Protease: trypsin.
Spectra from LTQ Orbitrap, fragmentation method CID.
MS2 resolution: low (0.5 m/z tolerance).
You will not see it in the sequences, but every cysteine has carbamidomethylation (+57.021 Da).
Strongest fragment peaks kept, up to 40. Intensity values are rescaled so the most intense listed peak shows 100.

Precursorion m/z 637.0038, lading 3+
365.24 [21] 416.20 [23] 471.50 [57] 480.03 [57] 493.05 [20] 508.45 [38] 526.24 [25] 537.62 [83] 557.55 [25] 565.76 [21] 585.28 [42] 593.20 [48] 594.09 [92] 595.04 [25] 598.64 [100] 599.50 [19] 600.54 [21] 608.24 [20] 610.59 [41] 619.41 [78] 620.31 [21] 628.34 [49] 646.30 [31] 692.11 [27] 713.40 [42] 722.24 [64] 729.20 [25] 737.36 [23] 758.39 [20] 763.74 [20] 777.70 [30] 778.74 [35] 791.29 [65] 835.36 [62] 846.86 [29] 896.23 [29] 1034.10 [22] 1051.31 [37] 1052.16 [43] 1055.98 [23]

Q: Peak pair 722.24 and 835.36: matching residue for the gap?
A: It works out to 113.12, which fits leucine or isoleucine (L/I) (residue mass 113.08).

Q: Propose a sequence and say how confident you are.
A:
- DRMKDVLTDIQTGAFAK (99%)

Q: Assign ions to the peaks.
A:
- y3 +FAK, 365.24
- y5 +GA, 493.05
- y7 +QT, 722.24
- y8 +I, 835.36
- y10 +TD, 1051.31
- y10^2+, 526.24
- y16^3+, 598.64
- b5, 646.30
- b8^2+ +VLT, 480.03
- b9^2+ +D, 537.62
- b13^2+, 737.36
- b15^2+ +AF, 846.86
- b14-18^2+, 763.74
- y6 or b10^2+, 594.09